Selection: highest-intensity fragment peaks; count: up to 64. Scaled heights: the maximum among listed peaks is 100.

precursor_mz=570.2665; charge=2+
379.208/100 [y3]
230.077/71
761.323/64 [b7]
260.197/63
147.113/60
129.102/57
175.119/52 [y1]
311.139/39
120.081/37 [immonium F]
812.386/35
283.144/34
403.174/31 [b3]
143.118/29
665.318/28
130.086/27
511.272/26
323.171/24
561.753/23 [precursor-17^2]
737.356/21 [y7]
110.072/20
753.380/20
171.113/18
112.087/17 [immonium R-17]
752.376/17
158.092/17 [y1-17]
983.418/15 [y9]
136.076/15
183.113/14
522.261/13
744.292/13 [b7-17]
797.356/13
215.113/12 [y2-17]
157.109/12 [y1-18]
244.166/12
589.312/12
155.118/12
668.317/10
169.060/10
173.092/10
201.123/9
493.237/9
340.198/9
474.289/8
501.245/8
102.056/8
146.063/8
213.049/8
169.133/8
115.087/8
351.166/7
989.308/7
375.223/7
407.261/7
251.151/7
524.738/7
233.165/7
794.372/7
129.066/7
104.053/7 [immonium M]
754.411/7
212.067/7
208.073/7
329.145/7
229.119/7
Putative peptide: RMDGSVDFGR (tentative)

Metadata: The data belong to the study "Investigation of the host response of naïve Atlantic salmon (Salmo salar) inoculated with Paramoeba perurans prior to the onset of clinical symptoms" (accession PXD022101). Sampled organism(s): Salmo salar. Sample conditions: material: blood serum. Proteins were cut into peptides with trypsin. MS/MS on Q Exactive, fragmentation by HCD.